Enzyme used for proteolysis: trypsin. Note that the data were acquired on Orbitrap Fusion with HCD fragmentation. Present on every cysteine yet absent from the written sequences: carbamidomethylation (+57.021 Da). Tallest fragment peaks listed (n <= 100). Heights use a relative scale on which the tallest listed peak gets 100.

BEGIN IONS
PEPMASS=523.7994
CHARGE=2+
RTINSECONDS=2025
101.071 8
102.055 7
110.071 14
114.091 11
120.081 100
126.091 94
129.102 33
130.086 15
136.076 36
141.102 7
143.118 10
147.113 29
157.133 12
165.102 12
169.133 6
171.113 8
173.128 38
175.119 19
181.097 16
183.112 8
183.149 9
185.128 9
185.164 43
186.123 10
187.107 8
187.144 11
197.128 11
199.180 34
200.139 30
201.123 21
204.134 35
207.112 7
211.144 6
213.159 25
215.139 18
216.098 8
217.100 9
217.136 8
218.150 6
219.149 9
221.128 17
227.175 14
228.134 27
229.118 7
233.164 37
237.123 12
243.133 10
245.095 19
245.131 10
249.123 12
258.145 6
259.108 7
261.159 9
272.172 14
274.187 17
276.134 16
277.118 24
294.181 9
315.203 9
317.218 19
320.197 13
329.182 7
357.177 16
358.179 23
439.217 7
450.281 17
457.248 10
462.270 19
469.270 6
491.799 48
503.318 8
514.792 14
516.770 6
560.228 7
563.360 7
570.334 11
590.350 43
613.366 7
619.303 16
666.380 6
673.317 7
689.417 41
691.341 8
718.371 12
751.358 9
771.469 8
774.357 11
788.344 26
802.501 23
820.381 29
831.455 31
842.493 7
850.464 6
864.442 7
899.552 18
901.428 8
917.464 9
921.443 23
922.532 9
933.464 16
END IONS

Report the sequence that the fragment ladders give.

The precursor, m/z 523.7994 with charge state 2+, has neutral mass 1045.584 Da.

Beginning at water plus a proton (19.018), read the y ions from the C-terminus:
y1 147.113: +128.095 = K
y2 204.134: +57.021 = G
y3 317.218: +113.084 = L/I
y5 503.318: +186.100 = perhaps S + V (order unknown)
y6 590.350: +87.032 = S
y7 689.417: +99.067 = V
y8 802.501: +113.084 = L/I
y9 899.552: +97.051 = P
Difference between MH+ and the last y ion: 147.04 = M(+15.99)

The b ladder begins at 1.007 (a proton) and is read from the N-terminus:
b2 245.095: +244.088 = perhaps D + E, or M(+15.99) + P (order unknown)
b3 358.179: +113.084 = L/I
b4 457.248: +99.069 = V

Together the steps give M(+15.99)PLVS<186.100>LGK, with each open stretch written as its mass. Any L could be I.

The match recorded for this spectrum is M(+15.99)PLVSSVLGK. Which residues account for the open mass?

186.100: SV, 186.100 by calculation
The peptide's calculated mass is 1045.584 Da.

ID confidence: firm
Ions assigned:
147.113 y1 +K
204.134 y2 +G
317.218 y3 +L
503.318 y5 +SV
590.350 y6 +S
689.417 y7 +V
802.501 y8 +L
899.552 y9 +P
450.281 y9++
245.095 b2 +M(+15.99)P
358.179 b3 +L
457.248 b4 +V
129.102 y1-H2O
130.086 y1-NH3
186.123 y2-H2O
187.107 y2-NH3
181.097 b2-CH4SO
294.181 b3-CH4SO
666.380 b7-CH4SO
217.100 a2
491.799 precursor-CH4SO++
514.792 precursor-H2O++